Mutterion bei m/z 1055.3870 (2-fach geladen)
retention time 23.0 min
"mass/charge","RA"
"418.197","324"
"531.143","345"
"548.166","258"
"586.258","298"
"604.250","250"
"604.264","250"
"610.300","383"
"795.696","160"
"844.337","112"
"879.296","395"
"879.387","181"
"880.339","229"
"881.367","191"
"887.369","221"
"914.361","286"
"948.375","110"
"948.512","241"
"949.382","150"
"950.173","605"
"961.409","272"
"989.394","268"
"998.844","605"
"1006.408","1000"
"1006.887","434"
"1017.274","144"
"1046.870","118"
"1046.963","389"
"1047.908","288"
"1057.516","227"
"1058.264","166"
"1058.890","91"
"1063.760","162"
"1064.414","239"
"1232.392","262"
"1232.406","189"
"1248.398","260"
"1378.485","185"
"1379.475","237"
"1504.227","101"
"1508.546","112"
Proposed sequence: IAC[+57.0215]EEEFS[+79.9663]DSEEEGEGGR
Confidence: good, 90%
Modified residues: carbamidomethylation on C3 and phosphorylation on S8; Chemical formula: C80H121N22O41PS; Monoisotopic mass: 2108.7518 Da; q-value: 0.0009; Protein's organism: Homo sapiens
Assignments: 418.197 [y4] | 604.264 [y6] | 949.382 [y9] | 1064.414 [y10] | 1378.485 [y12] | 998.844 [y17++] | 1248.398 [b10] | 586.258 [y6-H2O] | 844.337 [y8-H2O] | 948.375 [b8-H3PO4] | 1006.408 [p-H3PO4++] | 1046.870 [p-NH3++] | 548.166 [internal C[+57.0215]EEE]

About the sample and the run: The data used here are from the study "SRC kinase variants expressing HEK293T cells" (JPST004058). Sampled organism(s): Homo sapiens. Cleaved with trypsin.